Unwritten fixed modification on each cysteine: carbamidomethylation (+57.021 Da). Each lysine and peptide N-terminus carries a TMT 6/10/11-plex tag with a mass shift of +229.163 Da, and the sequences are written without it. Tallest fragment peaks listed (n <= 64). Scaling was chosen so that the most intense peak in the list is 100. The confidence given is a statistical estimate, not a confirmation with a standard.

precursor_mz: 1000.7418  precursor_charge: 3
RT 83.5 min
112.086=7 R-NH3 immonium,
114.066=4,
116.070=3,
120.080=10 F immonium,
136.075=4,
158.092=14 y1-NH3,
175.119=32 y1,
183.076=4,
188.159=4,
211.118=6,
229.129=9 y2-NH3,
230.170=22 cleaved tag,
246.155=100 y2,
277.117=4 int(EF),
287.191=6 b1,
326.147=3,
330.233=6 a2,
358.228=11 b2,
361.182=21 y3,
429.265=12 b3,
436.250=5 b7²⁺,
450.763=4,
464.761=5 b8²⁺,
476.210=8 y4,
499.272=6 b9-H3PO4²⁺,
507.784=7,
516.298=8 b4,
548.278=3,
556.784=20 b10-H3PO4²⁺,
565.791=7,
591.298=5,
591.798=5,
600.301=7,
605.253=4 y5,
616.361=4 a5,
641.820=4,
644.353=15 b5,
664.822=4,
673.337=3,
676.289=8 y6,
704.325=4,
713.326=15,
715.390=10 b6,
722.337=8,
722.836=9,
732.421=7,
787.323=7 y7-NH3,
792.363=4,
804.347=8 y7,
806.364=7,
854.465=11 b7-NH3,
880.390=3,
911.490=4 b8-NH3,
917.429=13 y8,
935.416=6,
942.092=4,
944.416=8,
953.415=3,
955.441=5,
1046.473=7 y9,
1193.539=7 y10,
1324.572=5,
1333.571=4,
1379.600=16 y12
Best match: GAASQARGS[Phospho]DS[Phospho]EDGEFEIQAEDDAR (prob. 99%)
Modifications: phosphorylation on S9 and phosphorylation on S11 | Elemental formula: C111[13C]4H181N34[15N]O55P2 | Cleavages seen: 19 of 24 | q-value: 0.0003 | Taxon: Homo sapiens | Measured neutral mass: 2999.204 Da | Residues the ladder does not order: S9-D13, G14-E15

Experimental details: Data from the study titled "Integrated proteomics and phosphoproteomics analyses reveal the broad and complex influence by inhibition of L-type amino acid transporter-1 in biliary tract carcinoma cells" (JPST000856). Species of origin: Homo sapiens. Sample conditions: strain: KKU-213; material: biliary tract cancer cells; extract: whole proteome. Cleavage enzyme: trypsin. What were the spectra measured on? Q Exactive.